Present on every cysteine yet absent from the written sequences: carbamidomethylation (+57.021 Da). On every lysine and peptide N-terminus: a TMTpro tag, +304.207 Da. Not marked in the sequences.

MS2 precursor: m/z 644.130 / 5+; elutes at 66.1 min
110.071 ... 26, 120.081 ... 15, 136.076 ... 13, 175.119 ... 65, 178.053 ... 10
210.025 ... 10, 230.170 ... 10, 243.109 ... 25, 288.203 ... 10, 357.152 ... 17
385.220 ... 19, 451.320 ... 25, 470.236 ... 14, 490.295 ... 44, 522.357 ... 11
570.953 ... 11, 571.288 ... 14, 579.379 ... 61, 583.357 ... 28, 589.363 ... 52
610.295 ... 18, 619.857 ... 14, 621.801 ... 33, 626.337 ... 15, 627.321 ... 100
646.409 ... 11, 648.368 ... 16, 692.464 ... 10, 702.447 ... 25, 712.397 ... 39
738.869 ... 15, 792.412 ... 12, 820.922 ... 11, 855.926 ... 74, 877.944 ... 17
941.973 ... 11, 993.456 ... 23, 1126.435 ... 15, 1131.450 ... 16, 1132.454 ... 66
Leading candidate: NAVIVDTTICDPHYNLAHSSRPFER
Chance of being right: 90%
Mods: only the fixed ones
Molecular formula: C134[13C]7H219N39[15N]2O43S
Monoisotopic mass: 3215.6107 Da
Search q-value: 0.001
Species: Mus musculus
Stretches of unproven order: N1-A2, V5-I9, C10-D11, P12-H13, Y14-E24
Interpreted peaks:
110.071 ... 26 [imm(H)], 120.081 ... 15 [imm(F)], 136.076 ... 13 [imm(Y)], 175.119 ... 65 [y1], 178.053 ... 10 [unknown]
210.025 ... 10 [unknown], 230.170 ... 10 [unknown], 243.109 ... 25 [unknown], 288.203 ... 10 [unknown], 357.152 ... 17 [unknown]
385.220 ... 19 [unknown], 451.320 ... 25 [unknown], 470.236 ... 14 [unknown], 490.295 ... 44 [b2], 522.357 ... 11 [unknown]
570.953 ... 11 [y14+++], 571.288 ... 14 [y14+++ M+1], 579.379 ... 61 [unknown], 583.357 ... 28 [unknown], 589.363 ... 52 [b3]
610.295 ... 18 [unknown], 619.857 ... 14 [unknown], 621.801 ... 33 [unknown], 626.337 ... 15 [unknown], 627.321 ... 100 [unknown]
646.409 ... 11 [unknown], 648.368 ... 16 [unknown], 692.464 ... 10 [unknown], 702.447 ... 25 [b4], 712.397 ... 39 [unknown]
738.869 ... 15 [y12++], 792.412 ... 12 [unknown], 820.922 ... 11 [unknown], 855.926 ... 74 [y14++], 877.944 ... 17 [unknown]
941.973 ... 11 [unknown], 993.456 ... 23 [y16++], 1126.435 ... 15 [unknown], 1131.450 ... 16 [unknown], 1132.454 ... 66 [unknown]

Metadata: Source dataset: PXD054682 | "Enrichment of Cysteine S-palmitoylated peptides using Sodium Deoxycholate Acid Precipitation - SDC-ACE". Species listed for the study: Acyrthosiphon pisum and Mus musculus. Sample details: material: tissue membrane protein fraction (pooled TMT mix of six tissues); tmt channels: kidney, heart, brain, liver, brown adipose tissue, white adipose tissue (2 replicates each), tissue mixture; extract: SDC-ACE enriched de-palmitoylated peptides; method: TMTpro labelling, high pH RP fractionation, Orbitrap Exploris 480, HCD; fraction: high pH fraction 04. Enzyme used for proteolysis: trypsin. Ions fragmented via HCD.